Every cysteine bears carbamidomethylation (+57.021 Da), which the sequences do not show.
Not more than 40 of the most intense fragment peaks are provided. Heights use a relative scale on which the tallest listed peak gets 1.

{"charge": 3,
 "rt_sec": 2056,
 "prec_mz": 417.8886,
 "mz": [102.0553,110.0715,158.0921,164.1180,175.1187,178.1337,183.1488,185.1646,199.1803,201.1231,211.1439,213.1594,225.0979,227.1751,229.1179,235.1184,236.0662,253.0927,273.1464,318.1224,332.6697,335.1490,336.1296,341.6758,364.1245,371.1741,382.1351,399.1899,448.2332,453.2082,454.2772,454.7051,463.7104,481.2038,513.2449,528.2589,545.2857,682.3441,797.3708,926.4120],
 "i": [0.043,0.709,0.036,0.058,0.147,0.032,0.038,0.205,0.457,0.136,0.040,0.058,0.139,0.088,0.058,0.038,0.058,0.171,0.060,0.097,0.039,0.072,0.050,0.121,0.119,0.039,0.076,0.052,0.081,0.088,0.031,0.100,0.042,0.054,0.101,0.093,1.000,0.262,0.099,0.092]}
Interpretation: LLVEDHPLCR (confident)
Elemental formula: C54H90N16O16S
Precursor error: -0.1 ppm
Source protein: Coagulation factor XII (F12, Q80YC5)
Peptide ends: one end was not made by the enzyme
Order taken from the database: none
Assigned peaks:
y4: 545.2857
Imm-H: 110.0715
a2: 199.1803
y5: 682.3441
int(LV-CO): 185.1646
int(DH): 253.0927
y1: 175.1187
int(DH-CO): 225.0979
int(VE-CO): 201.1231
y5^2: 341.6758
int(EDH-H2O): 364.1245
y8^2: 513.2449
y7-H2O^2: 454.7051
y6: 797.3708
y2-NH3: 318.1224
y4-NH3: 528.2589
y7: 926.4120
b2: 227.1751
y3: 448.2332
int(EDH): 382.1351
y2: 335.1490
y4^2: 273.1464
int(VE): 229.1179
int(LV): 213.1594
int(VEDH): 481.2038
y6^2: 399.1899
Imm-E: 102.0553
y7^2: 463.7104
int(PL): 211.1439
int(PLC): 371.1741
int(PL-CO): 183.1488
int(HP): 235.1184
y1-NH3: 158.0921

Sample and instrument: Organism: Mus musculus. Sample details: strain: CD1; material: plasma; extract: heparin-bound fraction; health: normal pancreas. The enzyme used for digestion was trypsin. The measurements were made on Q Exactive.